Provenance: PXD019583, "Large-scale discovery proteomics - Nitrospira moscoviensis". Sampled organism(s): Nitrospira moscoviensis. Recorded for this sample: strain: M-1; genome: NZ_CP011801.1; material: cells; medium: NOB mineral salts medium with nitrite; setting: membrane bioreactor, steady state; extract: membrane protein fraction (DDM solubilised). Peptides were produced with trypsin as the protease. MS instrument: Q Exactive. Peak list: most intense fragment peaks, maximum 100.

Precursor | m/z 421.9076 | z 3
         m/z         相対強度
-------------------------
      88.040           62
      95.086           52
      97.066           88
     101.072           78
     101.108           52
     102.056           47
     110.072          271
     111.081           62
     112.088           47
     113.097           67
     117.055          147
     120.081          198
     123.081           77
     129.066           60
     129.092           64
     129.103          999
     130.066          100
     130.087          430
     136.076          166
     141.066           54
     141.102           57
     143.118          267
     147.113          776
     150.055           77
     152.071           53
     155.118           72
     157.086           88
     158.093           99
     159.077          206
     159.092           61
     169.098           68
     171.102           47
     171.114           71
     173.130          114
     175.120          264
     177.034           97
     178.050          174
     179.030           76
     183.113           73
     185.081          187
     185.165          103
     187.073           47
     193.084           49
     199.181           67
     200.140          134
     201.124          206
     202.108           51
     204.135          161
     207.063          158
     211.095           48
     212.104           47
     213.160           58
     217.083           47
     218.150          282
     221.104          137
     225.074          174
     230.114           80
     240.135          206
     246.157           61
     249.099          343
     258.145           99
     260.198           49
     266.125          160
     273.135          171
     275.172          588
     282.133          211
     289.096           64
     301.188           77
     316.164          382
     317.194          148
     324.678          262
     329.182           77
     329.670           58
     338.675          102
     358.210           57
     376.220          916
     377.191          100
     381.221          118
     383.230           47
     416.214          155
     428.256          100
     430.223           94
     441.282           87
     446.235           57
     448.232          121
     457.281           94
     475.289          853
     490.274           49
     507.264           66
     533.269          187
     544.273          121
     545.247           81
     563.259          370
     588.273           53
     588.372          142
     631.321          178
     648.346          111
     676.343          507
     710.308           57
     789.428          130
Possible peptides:
1. (pyro)-QHKADLIVTGAK, confident, 99%
Molecular formula: C56H94N16O17
Precursor error: +2.1 ppm
Protein match: Putative Universal stress protein UspA (NITMOv2_3819, A0A0K2GH77)
Location: 245-256
Organism: Nitrospira moscoviensis
Observed mass: 1262.701 Da
Order not fixed by the main ion series: Q1-H2
Labelled peaks: 129.10 [y1-H2O], 376.22 [y4], 475.29 [y5], 147.11 [y1], 275.17 [y3], 676.34 [b6], 130.09 [y1-NH3], 563.26 [b5], 249.10 [b2], 218.15 [y2], 110.07 [imm. H], 282.13 [b5++], 159.08 [internal-TG], 201.12 [y2-NH3], 588.37 [y6], 221.10 [a2], 200.14 [y2-H2O], 789.43 [b7], 448.23 [b4], 648.35 [a6], 185.17 [internal-IV-CO], 338.68 [b6++], 377.19 [b3], 258.15 [y3-NH3], 457.28 [y5-H2O], 430.22 [b4-H2O], 545.25 [b5-H2O], 230.11 [internal-TGA], 101.07 [imm. Q], 329.18 [internal-VTGA], 88.04 [imm. D], 129.07 [internal-GA], 213.16 [internal-IV], 329.67 [b6-H2O++], 358.21 [y4-H2O], 141.07 [internal-TG-H2O], 101.11 [imm. K], 187.07 [internal-AD], 212.10 [internal-TGA-H2O]